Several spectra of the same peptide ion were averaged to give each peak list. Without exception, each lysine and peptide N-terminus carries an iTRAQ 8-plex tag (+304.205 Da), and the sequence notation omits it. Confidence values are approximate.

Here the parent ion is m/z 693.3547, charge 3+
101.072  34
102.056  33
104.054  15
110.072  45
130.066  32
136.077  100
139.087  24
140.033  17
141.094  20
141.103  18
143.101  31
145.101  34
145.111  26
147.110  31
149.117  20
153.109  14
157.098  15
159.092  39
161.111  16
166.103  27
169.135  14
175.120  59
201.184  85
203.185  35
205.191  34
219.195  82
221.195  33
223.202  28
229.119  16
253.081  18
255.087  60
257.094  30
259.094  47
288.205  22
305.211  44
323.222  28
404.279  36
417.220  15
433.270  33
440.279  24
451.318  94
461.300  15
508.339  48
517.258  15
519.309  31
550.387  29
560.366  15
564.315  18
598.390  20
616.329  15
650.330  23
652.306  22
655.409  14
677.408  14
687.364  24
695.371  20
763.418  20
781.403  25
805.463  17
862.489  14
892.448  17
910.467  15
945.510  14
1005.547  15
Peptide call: QFDQSYAEQLFELR (99%)
Modified residues: only the fixed ones; Chemical formula: C87[13C]7H140N23[15N]O29; Theoretical neutral mass: 2077.0423 Da; Matched intensity: 25%; Protein match: Probable HTH-type transcriptional regulator LgoR (lgoR, P39399); Residues: 151-164; Taxon: Escherichia coli; Residues whose order the peaks leave open: F2-D3, Q4-S5, A7-E8, F11-E12
Matched peaks: 175.120 -> y1+ | 288.205 -> y2+ | 564.315 -> y4+ | 677.408 -> y5+ | 805.463 -> y6+ | 1005.547 -> y8+ | 433.270 -> b1+ | 695.371 -> b3+ | 910.467 -> b5+ | 892.448 -> b5-H2O+ | 687.364 -> precursor-H2O+++ | 101.072 -> imm. Q | 102.056 -> imm. E | 136.077 -> imm. Y | 305.211 -> cleaved tag

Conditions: The specimen is from Escherichia coli. These are HCD spectra.